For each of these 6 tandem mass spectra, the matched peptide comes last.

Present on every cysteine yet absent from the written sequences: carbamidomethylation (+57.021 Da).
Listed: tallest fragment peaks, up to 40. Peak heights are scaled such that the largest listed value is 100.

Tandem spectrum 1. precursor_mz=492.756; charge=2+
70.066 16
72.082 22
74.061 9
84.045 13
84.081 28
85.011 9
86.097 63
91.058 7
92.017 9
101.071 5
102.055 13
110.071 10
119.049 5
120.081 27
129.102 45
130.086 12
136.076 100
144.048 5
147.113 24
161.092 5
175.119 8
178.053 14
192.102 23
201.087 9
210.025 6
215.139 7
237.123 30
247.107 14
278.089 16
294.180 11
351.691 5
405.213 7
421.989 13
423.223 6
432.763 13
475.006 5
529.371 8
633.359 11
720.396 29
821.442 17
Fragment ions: {"imm. P": 70.066, "imm. T": 74.061, "imm. E-H2O": 84.045, "imm. K-NH3": 84.081, "imm. L/I": 86.097, "imm. E": 102.055, "imm. F": 120.081, "y1-H2O": 129.102, "y1-NH3": 130.086, "imm. Y": 136.076, "y1": 147.113, "a2": 237.123, "b2-H2O": 247.107, "y2": 294.180, "y6-H2O++": 351.691, "y3-H2O": 405.213, "y3": 423.223, "y5": 633.359, "y6": 720.396, "y7": 821.442}
Best hit: YTSPIEFK - 99%
Elemental formula: C47H69N9O14
Taxon: Flavobacterium johnsoniae
Order not shown by the fragments: P4-I5

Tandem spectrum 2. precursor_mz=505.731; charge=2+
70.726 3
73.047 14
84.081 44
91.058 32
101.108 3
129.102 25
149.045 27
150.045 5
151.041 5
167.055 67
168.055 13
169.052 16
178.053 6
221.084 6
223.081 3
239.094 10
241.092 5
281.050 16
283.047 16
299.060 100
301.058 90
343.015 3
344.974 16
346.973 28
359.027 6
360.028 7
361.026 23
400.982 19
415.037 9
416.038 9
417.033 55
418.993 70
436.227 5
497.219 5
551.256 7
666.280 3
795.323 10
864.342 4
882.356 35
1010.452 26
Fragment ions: {"imm. K-NH3": 84.081, "a1": 101.108, "y3": 436.227, "parent-NH3++": 497.219, "y4": 551.256, "y5": 666.280, "y6": 795.323, "y7-H2O": 864.342, "y7": 882.356, "parent": 1010.452}
Best hit: KSEDDFNR - 90%
Elemental formula: C41H63N13O17
Order not shown by the fragments: F6-R8

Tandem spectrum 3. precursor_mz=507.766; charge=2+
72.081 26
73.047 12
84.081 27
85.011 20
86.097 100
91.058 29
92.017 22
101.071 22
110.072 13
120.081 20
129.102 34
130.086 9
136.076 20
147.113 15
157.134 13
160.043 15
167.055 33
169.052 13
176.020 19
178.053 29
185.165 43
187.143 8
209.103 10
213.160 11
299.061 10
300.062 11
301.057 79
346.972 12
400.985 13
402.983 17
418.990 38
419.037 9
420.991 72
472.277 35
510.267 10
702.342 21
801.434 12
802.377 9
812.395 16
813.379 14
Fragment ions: {"imm. K-NH3": 84.081, "imm. L/I": 86.097, "imm. Q": 101.071, "imm. F": 120.081, "y1-H2O": 129.102, "y1-NH3": 130.086, "imm. Y": 136.076, "y1": 147.113, "a2": 157.134, "y6": 702.342, "y7-H2O": 812.395, "y7-NH3": 813.379}
Best hit: LAQFSGTYK - 90%
Elemental formula: C47H71N11O14
Taxon: Flavobacterium johnsoniae
Order not shown by the fragments: L1-Q3, F4-Y8

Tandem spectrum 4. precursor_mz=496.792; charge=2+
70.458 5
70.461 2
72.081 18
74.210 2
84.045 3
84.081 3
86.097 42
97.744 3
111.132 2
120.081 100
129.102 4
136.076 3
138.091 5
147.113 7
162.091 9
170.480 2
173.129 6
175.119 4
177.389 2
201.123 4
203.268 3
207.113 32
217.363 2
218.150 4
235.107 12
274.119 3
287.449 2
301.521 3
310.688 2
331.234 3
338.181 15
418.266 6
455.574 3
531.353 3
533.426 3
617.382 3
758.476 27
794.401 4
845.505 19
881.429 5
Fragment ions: {"imm. K-NH3": 84.081, "imm. L/I": 86.097, "imm. F": 120.081, "y1-H2O": 129.102, "y1": 147.113, "y2-NH3": 201.123, "a2": 207.113, "y2": 218.150, "b2": 235.107, "b3-H2O": 274.119, "y3": 331.234, "y4": 418.266, "y5": 531.353, "y8": 758.476, "y9": 845.505}
Best hit: FSGGLLSLAK - 99%
Elemental formula: C46H77N11O13
Taxon: Flavobacterium johnsoniae
Order not shown by the fragments: G3-L5

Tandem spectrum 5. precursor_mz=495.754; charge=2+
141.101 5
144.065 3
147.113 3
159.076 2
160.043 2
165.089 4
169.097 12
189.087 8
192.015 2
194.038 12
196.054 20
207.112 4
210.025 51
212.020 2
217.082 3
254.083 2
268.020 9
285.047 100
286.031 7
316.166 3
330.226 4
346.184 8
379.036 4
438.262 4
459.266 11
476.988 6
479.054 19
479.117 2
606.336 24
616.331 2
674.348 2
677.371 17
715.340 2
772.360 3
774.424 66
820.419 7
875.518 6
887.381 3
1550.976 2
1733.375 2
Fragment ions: {"a2": 189.087, "b2": 217.082, "int. PAF": 316.166, "y3": 346.184, "y4": 459.266, "y5": 606.336, "y6": 677.371, "y7": 774.424}
Best hit: DTPAFIGNR - 99%
Elemental formula: C43H67N13O14
Order not shown by the fragments: D1-T2, G7-R9

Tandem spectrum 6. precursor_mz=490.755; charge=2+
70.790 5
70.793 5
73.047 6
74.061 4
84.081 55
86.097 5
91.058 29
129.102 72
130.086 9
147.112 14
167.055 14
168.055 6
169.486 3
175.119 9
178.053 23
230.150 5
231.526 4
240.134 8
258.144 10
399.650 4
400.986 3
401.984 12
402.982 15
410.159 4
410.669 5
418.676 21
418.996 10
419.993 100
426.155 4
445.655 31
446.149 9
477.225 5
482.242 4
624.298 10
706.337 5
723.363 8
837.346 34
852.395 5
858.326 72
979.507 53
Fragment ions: {"imm. K-NH3": 84.081, "y1-H2O": 129.102, "y1-NH3": 130.086, "y1": 147.112, "a2": 230.150, "b2-H2O": 240.134, "b2": 258.144, "y4": 477.225, "parent-NH3++": 482.242, "y5": 624.298, "b6": 706.337, "y6": 723.363, "y7": 852.395}
Best hit: KEVFSDQK - 90%
Elemental formula: C43H69N11O15
Taxon: Flavobacterium johnsoniae
Order not shown by the fragments: S5-D6

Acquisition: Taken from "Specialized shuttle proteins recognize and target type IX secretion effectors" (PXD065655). Source organism: Flavobacterium johnsoniae. The sample: strain: CJ1827 (streptomycin-resistant derivative of ATCC 17061); material: cell lysate; medium: Casitone Yeast Extract (CYE); extract: anti-GFP co-immunoprecipitation after DSSO cross-linking. Digestion protease: trypsin. Acquired on Q Exactive Plus. Fragment m/z values are singly charged equivalents where a charge could be assigned, and as recorded otherwise.